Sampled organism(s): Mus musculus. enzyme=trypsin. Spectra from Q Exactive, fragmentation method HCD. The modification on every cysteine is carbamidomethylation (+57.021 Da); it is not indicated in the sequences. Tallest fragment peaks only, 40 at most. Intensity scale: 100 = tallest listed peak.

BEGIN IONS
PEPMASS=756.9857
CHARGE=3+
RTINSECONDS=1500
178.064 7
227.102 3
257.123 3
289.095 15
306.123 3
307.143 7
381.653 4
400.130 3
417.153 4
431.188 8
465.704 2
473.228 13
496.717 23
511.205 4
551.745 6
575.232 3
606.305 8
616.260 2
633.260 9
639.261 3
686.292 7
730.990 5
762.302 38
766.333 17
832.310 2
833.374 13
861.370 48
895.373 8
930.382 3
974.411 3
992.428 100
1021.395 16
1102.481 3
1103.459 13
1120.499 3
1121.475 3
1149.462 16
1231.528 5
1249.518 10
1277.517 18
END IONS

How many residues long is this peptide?
Peptide length = 17 residues.

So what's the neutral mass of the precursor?
2267.935 Da, which is the difference m/z − 1.00728 multiplied by 3.

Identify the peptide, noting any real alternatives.
RCGVCEVCQQPECGK(gg)CK
Confidence: 0.99
Lower-ranked matches: nothing close

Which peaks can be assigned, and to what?
307.14: y2 | 606.31: y4 | 766.33: y5 | 895.37: y6 | 992.43: y7 | 496.72: y7^2+ | 473.23: b4 | 633.26: b5 | 762.30: b6 | 381.65: b6^2+ | 861.37: b7 | 431.19: b7^2+ | 1021.40: b8 | 511.21: b8^2+ | 1149.46: b9 | 575.23: b9^2+ | 1277.52: b10 | 639.26: b10^2+ | 974.41: y7-18 | 1102.48: y8-18 | 1103.46: y8-17 | 551.75: y8-18^2+ | 1231.53: y9-17 | 616.26: y9-17^2+ | 833.37: a7 | 1249.52: a10 | 227.10: PE internal | 257.12: QQ internal | 289.10: CQ internal | 417.15: CQQ internal | 686.29: PECGK(gg) internal

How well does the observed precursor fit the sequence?
Using the theoretical m/z of 756.9848, one obtains an error of +1.2 ppm.

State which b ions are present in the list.
b4, b5, b6, b7, b8, b9 and b10.

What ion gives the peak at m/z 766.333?
That peak, m/z 766.333, is y5: the last 5 residues (CGKCK), charge 1+.